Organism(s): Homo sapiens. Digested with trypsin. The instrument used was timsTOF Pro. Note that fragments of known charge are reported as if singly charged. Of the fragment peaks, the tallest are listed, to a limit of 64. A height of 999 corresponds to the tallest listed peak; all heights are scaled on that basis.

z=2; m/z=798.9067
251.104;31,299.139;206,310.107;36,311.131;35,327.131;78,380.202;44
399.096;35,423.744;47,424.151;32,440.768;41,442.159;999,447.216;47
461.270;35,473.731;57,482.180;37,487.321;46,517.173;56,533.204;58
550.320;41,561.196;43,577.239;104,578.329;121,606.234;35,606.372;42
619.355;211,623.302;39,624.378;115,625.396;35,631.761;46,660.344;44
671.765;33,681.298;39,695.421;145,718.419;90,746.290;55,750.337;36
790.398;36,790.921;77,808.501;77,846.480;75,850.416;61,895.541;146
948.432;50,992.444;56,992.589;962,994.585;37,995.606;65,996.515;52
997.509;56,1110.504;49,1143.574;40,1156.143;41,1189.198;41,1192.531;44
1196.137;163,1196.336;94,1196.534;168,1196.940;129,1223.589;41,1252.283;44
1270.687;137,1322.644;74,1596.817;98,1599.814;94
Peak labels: y4 at 487.321, y5 at 624.378, y6 at 695.421, y7 at 808.501, y8 at 895.541, y9 at 992.589, y10²⁺ at 578.329, y11 at 1270.687, b2 at 327.131, b3 at 442.159, b9 at 1110.504, b10 at 1223.589, b11 at 1322.644, b3-H2O at 424.151, a2 at 299.139, parent-NH3²⁺ at 790.398, PSIAHL internal at 619.355
ID: YYDYPSIAHLVQK, secure
Modified residues: none
Formula: C76H109N17O21
Monoisotopic mass: 1595.7984 Da
Error: +0.3 ppm
Explained intensity: 56%
Neutral mass: 1595.799 Da
Stretches of unproven order: Q12-K13